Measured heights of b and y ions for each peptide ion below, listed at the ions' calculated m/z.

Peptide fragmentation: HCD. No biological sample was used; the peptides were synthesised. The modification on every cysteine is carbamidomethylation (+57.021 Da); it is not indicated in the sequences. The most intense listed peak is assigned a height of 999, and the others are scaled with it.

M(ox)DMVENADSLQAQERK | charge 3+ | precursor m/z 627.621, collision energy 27
147.113 447 y1
263.070 350 b2
303.214 107 y2
394.110 350 b3
480.267 124 y8²⁺
560.315 72 y4
630.321 362 y11²⁺
631.352 151 y5
694.842 881 y12²⁺
744.376 999 y13²⁺
759.411 169 y6
809.896 451 y14²⁺
867.410 315 y15²⁺
872.495 72 y7

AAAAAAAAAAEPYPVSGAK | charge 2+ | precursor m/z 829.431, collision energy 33
143.081 183 b2
147.113 118 y1
214.119 597 b3
275.171 84 y3
285.156 748 b4
356.193 927 b5
362.203 267 y4
427.230 905 b6
461.272 28 y5
498.267 664 b7
558.325 999 y6
569.304 408 b8
640.341 182 b9
711.378 40 b10
721.388 76 y7
818.441 856 y8
947.483 204 y9
1018.520 307 y10
1089.557 301 y11
1160.595 284 y12
1231.632 180 y13
1302.669 134 y14
1373.706 49 y15

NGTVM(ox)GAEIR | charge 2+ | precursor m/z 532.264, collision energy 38
172.072 245 b2
175.119 484 y1
273.119 194 b3
288.203 565 y2
346.673 77 y6²⁺
372.188 9 b4
396.208 50 y7²⁺
417.246 102 y3
488.283 115 y4
545.304 999 y5
692.340 559 y6
791.408 174 y7
892.456 27 y8
949.477 16 y9

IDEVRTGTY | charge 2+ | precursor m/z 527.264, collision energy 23
182.081 326 y1
229.118 770 b2
283.129 109 y2
340.150 27 y3
357.693 2 b6²⁺
358.161 255 b3
386.203 3 b7²⁺
413.209 39 y7²⁺
436.727 101 b8²⁺
441.198 75 y4
457.229 70 b4
470.722 32 y8²⁺
597.299 381 y5
613.330 132 b5
696.367 376 y6
714.378 50 b6
771.400 105 b7
825.410 999 y7
872.447 280 b8
940.437 965 y8

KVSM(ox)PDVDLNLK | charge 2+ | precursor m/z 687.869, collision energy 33
147.113 499 y1
228.171 157 b2
260.197 422 y2
315.203 80 b3
374.240 338 y3
444.710 54 b8²⁺
457.253 100 y8²⁺
462.238 116 b4
487.324 442 y4
558.274 31 b10²⁺
602.351 156 y5
674.318 95 b6
701.419 247 y6
773.386 97 b7
816.446 59 y7
888.413 442 b8
913.499 999 y8
1001.497 234 b9
1060.534 53 y9
1115.540 270 b10
1147.566 255 y10
1246.635 78 y11

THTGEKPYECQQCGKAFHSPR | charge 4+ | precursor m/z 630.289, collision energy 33
175.119 58 y1
239.114 999 b2
248.635 83 y4²⁺
272.172 130 y2
340.162 124 b3
357.688 53 y6²⁺
359.204 271 y3
450.246 51 y8²⁺
496.263 224 y4
522.243 39 b9²⁺
526.226 58 b5
530.261 84 y9²⁺
594.291 73 y10²⁺
602.259 34 b10²⁺
602.263 34 b15³⁺
622.279 229 y15³⁺
643.331 226 y5
654.321 36 b6
658.320 66 y11²⁺
664.977 51 y16³⁺
714.368 307 y6
726.998 178 y18³⁺
730.317 52 b12²⁺
738.335 211 y12²⁺
760.681 567 y19³⁺
802.856 170 y13²⁺
806.367 41 y20³⁺
884.388 103 y14²⁺
899.485 95 y8
932.914 561 y15²⁺
996.962 48 y16²⁺
1059.515 61 y9

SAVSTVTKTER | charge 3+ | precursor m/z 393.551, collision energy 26
159.076 334 b2
175.119 191 y1
367.214 61 y6²⁺
405.209 63 y3
417.738 190 y7²⁺
461.254 874 y8²⁺
510.788 999 y9²⁺
533.304 101 y4
546.306 166 y10²⁺
634.352 238 y5
733.420 115 y6
834.468 97 y7
921.500 66 y8

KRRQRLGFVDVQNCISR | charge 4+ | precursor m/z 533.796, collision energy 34
175.119 303 y1
262.151 217 y2
348.218 28 b8³⁺
375.235 241 y3
381.240 31 b9³⁺
419.583 999 b10³⁺
452.605 75 b11³⁺
495.292 142 b12³⁺
533.306 962 b13³⁺
535.266 200 y4
571.357 27 b9²⁺
628.870 562 b10²⁺
649.309 358 y5
678.405 139 b11²⁺
777.367 67 y6
799.455 37 b13²⁺
846.436 50 y14²⁺

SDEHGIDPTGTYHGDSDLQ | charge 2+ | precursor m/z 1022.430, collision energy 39
147.076 226 y1
203.066 186 b2
260.160 126 y2
332.109 42 b3
469.168 421 b4
476.704 15 b9²⁺
526.189 999 b5
597.257 89 y11²⁺
634.268 20 y6
639.273 269 b6
754.300 622 b7
771.327 321 y7
934.390 119 y8
952.401 20 b9
1009.422 23 b10
1035.438 22 y9
1092.459 114 y10
1110.470 37 b11
1193.507 22 y11
1273.533 49 b12
1290.560 116 y12
1405.587 27 y13

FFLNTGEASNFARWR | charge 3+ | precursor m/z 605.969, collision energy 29
175.119 54 y1
295.144 204 b2
361.198 9 y2
408.228 9 b3
504.262 99 y8²⁺
522.271 9 b4
568.783 32 y9²⁺
597.294 194 y10²⁺
647.818 255 y11²⁺
704.839 639 y12²⁺
761.381 999 y13²⁺
834.916 155 y14²⁺